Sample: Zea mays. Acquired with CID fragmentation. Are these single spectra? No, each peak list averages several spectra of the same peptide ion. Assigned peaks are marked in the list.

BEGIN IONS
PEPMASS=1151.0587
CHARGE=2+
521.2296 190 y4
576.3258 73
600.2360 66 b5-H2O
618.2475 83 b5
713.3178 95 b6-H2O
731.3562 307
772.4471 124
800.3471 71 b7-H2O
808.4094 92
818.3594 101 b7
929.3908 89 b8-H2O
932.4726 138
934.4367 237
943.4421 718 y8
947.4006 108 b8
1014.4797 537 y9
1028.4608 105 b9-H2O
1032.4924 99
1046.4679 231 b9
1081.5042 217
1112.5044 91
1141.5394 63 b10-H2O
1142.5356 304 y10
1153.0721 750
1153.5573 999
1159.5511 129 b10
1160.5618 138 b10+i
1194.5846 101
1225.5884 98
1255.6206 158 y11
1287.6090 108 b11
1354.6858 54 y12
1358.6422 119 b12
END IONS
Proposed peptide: ETLNC[Carbamidomethyl]LSEVLQAPDPINMEK
ID confidence: high
Lower-ranked matches: none
Calculated monoisotopic mass: 2300.1028 Da
Cleavages seen: 8 of 19
Order not fixed by the main ion series: E1-C5, L6-S7, P13-I16, N17-K20